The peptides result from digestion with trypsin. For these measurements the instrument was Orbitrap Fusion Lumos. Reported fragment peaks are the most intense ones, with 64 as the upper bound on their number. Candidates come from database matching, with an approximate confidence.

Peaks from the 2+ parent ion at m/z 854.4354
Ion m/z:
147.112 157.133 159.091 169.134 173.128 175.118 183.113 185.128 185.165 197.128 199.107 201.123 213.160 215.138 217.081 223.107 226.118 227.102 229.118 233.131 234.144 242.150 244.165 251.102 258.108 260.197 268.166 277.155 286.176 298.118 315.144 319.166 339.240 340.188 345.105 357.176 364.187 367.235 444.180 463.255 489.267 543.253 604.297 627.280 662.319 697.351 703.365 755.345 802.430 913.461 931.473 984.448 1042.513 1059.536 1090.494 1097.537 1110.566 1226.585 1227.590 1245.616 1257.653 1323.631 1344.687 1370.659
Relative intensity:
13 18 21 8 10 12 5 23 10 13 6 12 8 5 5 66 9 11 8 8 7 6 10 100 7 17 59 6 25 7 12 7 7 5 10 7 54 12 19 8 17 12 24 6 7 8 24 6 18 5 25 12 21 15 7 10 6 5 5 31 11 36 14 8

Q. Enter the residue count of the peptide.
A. 14 residues long.

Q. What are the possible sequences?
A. SYIVWQEVVDNDIK (prob. 99%)

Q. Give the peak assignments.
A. 251.10 b2; 223.11 a2; 364.19 b3; 1245.62 y10; 931.47 y8; 703.37 y6; 604.30 y5; 1042.51 y9-NH3; 159.09 W immonium; 802.43 y7; 260.20 y2; 489.27 y4; 1059.54 y9; 1344.69 y11; 147.11 y1; 201.12 int EV-CO; 315.14 int WQ; 543.25 int VWQE; 185.17 int IV-CO; 345.11 int DND; 213.16 int IV; 463.26 b4; 229.12 int EV; 258.11 int QE; 357.18 int QEV; 277.16 int YI; 913.46 y8-H2O; 1227.59 y10-H2O